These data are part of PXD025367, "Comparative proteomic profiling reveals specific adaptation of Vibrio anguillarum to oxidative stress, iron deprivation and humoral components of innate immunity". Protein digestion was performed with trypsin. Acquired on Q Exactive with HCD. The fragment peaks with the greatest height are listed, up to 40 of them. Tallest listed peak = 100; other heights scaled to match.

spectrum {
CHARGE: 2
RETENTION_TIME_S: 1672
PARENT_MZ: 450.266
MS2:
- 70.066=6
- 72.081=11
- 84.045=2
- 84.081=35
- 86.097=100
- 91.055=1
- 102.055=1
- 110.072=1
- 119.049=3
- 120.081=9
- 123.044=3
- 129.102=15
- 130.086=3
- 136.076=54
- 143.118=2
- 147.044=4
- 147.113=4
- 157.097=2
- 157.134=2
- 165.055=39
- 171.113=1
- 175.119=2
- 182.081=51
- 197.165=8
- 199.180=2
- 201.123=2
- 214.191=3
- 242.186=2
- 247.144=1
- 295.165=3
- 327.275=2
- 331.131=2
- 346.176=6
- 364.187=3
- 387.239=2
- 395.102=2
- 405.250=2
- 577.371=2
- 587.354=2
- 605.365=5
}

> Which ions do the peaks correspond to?
182.081	y1
295.165	y2
242.186	b2
405.250	b3
605.365	b5
387.239	b3-H2O
587.354	b5-H2O
214.191	a2
577.371	a5
201.123	internal SL
346.176	internal LYS-H2O
364.187	internal LYS
84.081	imm(K-NH3)
86.097	imm(L/I)
136.076	imm(Y)

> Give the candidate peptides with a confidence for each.
KLYSLLY - probable